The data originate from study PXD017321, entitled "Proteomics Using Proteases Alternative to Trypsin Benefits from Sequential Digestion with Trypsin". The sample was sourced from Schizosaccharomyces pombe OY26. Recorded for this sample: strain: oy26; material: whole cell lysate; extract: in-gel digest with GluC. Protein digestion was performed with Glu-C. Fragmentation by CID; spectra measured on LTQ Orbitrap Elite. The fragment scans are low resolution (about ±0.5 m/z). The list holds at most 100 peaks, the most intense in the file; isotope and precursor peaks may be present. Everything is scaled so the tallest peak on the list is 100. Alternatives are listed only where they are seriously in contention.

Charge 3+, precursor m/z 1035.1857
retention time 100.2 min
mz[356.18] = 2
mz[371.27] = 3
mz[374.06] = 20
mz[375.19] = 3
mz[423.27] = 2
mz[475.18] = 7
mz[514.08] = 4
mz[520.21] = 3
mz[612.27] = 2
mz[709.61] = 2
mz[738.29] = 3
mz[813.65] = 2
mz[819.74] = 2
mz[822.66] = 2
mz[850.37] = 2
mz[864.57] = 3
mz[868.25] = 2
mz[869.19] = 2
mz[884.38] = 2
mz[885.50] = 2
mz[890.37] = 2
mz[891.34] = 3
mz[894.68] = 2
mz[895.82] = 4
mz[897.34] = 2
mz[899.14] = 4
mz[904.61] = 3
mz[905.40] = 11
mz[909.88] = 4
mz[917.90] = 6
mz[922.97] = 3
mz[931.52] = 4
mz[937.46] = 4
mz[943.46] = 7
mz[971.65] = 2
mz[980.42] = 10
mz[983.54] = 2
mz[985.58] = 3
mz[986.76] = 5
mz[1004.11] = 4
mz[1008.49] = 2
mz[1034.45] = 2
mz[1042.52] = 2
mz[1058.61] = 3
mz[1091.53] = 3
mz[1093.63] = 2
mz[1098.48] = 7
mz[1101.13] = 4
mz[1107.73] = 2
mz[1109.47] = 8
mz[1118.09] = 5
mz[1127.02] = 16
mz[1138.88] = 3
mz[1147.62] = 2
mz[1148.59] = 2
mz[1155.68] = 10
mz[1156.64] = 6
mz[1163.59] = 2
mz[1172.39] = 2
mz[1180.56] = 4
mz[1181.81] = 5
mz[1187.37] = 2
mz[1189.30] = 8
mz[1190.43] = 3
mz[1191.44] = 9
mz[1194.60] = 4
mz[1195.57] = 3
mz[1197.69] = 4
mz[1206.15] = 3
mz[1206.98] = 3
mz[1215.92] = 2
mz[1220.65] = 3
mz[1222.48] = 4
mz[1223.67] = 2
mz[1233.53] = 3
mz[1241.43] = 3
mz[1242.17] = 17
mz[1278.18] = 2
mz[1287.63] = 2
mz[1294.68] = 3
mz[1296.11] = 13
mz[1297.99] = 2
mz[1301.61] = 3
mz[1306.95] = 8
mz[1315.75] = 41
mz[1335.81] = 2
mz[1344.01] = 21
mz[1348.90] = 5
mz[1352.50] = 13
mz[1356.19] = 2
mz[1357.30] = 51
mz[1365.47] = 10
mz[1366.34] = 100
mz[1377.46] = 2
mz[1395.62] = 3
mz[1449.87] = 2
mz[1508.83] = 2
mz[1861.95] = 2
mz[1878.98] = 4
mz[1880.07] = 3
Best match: (-17.03)-QIEC(+57.02)PLKGVTLLNSPRYNKDTAFTPEE [99%]
Modifications: cyclisation to pyroglutamate on the N-terminus and carbamidomethylation on C4
Chemical formula: C137H215N35O45S
Calculated mass: 3102.5332 Da
Mass error: +0.7 ppm
Backbone bonds with an ion: 11 of 26
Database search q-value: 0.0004
Neutral mass: 3102.535 Da
Order taken from the database: Q1-C4, P5-K7, G8-V9, S14-D20, A22-F23, P25-E27
Peak labels:
* 374.06 = y_3
* 375.19 = y_3 isotope
* 475.18 = y_4
* 514.08 = b_4
* 980.42 = a_9 or b_26-H2O 3+
* 1008.49 = b_9
* 1091.53 = b_10-H2O
* 1109.47 = b_10
* 1127.02 = y_20 2+
* 1155.68 = b_20 2+
* 1206.15 = b_21 2+
* 1222.48 = b_11
* 1223.67 = b_11 isotope
* 1296.11 = y_23 2+
* 1335.81 = b_12
* 1365.47 = b_24 2+
* 1449.87 = b_13